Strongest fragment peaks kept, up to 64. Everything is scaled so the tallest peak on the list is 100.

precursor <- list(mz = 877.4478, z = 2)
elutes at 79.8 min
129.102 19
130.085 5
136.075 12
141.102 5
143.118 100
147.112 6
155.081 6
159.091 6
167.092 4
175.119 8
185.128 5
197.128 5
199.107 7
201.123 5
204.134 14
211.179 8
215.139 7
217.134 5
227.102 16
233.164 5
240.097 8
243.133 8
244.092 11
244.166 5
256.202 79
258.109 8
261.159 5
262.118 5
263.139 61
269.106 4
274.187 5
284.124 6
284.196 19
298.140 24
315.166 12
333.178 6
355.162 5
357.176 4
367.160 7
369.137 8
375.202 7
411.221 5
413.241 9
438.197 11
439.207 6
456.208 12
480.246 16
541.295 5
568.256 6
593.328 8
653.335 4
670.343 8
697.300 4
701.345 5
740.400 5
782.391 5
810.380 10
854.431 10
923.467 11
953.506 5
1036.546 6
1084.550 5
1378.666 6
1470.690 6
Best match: [Carbamidomethyl]-LLEQEMVNFLFEGK [moderate, 70%]
Neutral mass: 1752.881 Da
Peak annotations: 143.118 [a1+], 256.202 [a2+], 129.102 [y1-H2O+], 284.196 [b2+], 480.246 [y4+], 204.134 [y2+], 315.166 [y3-H2O+], 854.431 [y7+], 413.241 [b3+], 593.328 [y5+], 243.133 [int LE], 240.097 [int EQ-H2O], 670.343 [b5+], 258.109 [int EQ], 215.139 [int LE-CO], 375.202 [int NFL], 333.178 [y3+], 1470.690 [y12+], 147.112 [y1+], 233.164 [int FL-CO], 740.400 [y6+], 1084.550 [y9+], 130.085 [y1-NH3+], 261.159 [int FL], 953.506 [y8+], 262.118 [int NF], 541.295 [b4+]

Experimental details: Sample from Escherichia coli. Protease: trypsin. The instrument in this experiment was Q Exactive; ions were fragmented by HCD.